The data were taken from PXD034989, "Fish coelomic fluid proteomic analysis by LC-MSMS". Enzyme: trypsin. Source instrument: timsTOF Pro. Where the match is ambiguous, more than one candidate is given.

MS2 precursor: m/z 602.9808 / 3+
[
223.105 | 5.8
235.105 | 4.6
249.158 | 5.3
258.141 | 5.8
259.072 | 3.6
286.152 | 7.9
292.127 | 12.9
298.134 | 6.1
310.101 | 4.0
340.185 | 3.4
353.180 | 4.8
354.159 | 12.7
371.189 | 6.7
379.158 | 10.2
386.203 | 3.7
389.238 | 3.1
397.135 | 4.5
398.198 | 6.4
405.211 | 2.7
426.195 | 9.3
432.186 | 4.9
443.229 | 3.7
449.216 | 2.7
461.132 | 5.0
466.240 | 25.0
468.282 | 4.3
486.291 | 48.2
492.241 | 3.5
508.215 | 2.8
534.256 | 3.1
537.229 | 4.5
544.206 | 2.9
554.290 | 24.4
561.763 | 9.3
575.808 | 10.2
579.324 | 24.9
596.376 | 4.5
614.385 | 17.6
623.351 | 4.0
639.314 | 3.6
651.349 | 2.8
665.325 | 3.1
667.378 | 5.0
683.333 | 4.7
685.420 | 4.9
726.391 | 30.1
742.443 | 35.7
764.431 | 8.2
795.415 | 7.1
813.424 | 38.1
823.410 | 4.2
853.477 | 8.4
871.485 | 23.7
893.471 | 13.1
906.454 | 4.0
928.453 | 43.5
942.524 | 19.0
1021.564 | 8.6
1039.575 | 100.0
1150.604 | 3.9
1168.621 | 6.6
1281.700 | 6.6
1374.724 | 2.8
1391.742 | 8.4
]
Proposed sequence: FSYQLEPAEGAKPIEK
Confidence: confident, 99%
Mass error: +0.3 ppm | Matched intensity: 57% | Cleavages seen: 11 of 15
Labelled peaks: 235.105 -> b_2; 258.141 -> y_2-H2O; 292.127 -> internal YQ; 340.185 -> internal LEP; 353.180 -> internal QLE-H2O; 371.189 -> internal QLE; 379.158 -> internal SYQ; 386.203 -> internal EGAK; 389.238 -> y_3; 405.211 -> internal YQL; 426.195 -> internal PAEGA; 468.282 -> y_4-H2O; 486.291 -> y_4; 492.241 -> internal SYQL; 508.215 -> b_4-H2O; 534.256 -> internal YQLE; 554.290 -> internal PAEGAK; 575.808 -> y_11-H2O++; 596.376 -> y_5-H2O; 614.385 -> y_5; 639.314 -> b_5; 685.420 -> y_6; 742.443 -> y_7; 853.477 -> y_8-H2O; 871.485 -> y_8; 942.524 -> y_9; 1021.564 -> y_10-H2O; 1039.575 -> y_10; 1150.604 -> y_11-H2O; 1168.621 -> y_11; 1281.700 -> y_12; 1391.742 -> y_13-H2O